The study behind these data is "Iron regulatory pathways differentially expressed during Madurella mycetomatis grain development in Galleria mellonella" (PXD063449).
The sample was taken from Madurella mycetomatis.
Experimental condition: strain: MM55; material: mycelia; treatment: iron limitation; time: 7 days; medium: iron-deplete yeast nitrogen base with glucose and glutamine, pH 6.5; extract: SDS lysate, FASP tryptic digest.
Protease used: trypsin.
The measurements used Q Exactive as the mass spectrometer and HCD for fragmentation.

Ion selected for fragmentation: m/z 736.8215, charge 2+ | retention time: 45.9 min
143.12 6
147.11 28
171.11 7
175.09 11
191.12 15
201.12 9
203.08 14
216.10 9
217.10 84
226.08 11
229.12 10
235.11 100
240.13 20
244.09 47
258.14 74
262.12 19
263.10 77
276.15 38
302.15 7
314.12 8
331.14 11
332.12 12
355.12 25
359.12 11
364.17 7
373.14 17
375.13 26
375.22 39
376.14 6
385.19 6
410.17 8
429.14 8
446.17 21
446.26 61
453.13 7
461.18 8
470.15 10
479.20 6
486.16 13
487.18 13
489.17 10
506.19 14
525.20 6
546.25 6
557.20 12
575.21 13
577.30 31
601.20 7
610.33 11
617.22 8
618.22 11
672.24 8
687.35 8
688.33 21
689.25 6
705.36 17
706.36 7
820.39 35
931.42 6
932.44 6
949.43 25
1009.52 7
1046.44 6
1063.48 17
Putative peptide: FDFNEDQMAVEK - 99%
Mods: none; Chemical formula: C64H93N15O23S; Monoisotopic mass: 1471.6289 Da; Error: -0.3 ppm; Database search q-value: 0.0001; Protein: Transaldolase (MMYC01_207653, A0A175VW03); Protein's organism: Madurella mycetomatis; Neutral mass: 1471.628 Da; Residues whose order the peaks leave open: F1-D2
Interpreted peaks:
143.12 6 internal AV-CO
147.11 28 y1
171.11 7 internal AV
175.09 11 unknown
191.12 15 unknown
201.12 9 internal VE-CO
203.08 14 internal MA
216.10 9 internal NE-CO
217.10 84 unknown
226.08 11 internal NE-H2O
229.12 10 internal VE
235.11 100 a2
240.13 20 unknown
244.09 47 internal NE
258.14 74 y2-H2O
262.12 19 internal FN
263.10 77 b2
276.15 38 y2
302.15 7 internal MAV
314.12 8 unknown
331.14 11 internal QMA
332.12 12 unknown
355.12 25 internal EDQ-H2O
359.12 11 internal NED
364.17 7 unknown
373.14 17 internal EDQ
375.13 26 internal DQM
375.22 39 y3
376.14 6 unknown
385.19 6 unknown
410.17 8 b3
429.14 8 unknown
446.17 21 internal DQMA
446.26 61 y4
453.13 7 unknown
461.18 8 unknown
470.15 10 unknown
479.20 6 unknown
486.16 13 unknown
487.18 13 internal NEDQ
489.17 10 unknown
506.19 14 internal DFNE
525.20 6 unknown
546.25 6 unknown
557.20 12 unknown
575.21 13 unknown
577.30 31 y5
601.20 7 unknown
610.33 11 unknown
617.22 8 unknown
618.22 11 unknown
672.24 8 unknown
687.35 8 y6-H2O
688.33 21 y6-NH3
689.25 6 unknown
705.36 17 y6
706.36 7 unknown
820.39 35 y7
931.42 6 y8-H2O
932.44 6 unknown
949.43 25 y8
1009.52 7 unknown
1046.44 6 y9-NH3
1063.48 17 y9